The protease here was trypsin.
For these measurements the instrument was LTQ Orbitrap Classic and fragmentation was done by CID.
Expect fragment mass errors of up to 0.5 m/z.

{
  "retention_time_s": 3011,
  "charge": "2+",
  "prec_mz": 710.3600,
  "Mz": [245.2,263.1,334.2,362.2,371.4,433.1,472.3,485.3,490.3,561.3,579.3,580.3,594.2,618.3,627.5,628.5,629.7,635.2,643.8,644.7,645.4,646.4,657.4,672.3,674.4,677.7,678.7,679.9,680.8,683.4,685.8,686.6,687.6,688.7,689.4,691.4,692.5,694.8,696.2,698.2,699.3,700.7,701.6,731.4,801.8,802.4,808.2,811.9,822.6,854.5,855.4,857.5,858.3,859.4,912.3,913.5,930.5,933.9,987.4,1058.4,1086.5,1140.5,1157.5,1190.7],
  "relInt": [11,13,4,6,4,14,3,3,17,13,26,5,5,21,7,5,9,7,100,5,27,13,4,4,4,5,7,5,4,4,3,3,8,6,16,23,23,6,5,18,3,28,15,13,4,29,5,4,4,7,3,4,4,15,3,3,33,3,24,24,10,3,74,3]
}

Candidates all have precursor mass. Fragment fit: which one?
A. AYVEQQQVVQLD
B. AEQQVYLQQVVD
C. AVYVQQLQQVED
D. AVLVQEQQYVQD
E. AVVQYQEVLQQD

C. Tally of matched b and y ions: 3 for A, 1 for B, 16 for C, 0 for D and 4 for E.

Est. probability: 0.99
Ion assignments: b10 (1157.5); b8 (930.5); b7 (802.4); b9 (1058.4); y8 (987.4); y5 (618.3); y4 (490.3); b6 (689.4); y7 (859.4); b4 (433.1); y2 (263.1); y6 (731.4); b5 (561.3); y2-H2O (245.2); y9 (1086.5); y3 (362.2); b6-NH3 (672.3); b3 (334.2); y4-H2O (472.3); b10-NH3 (1140.5)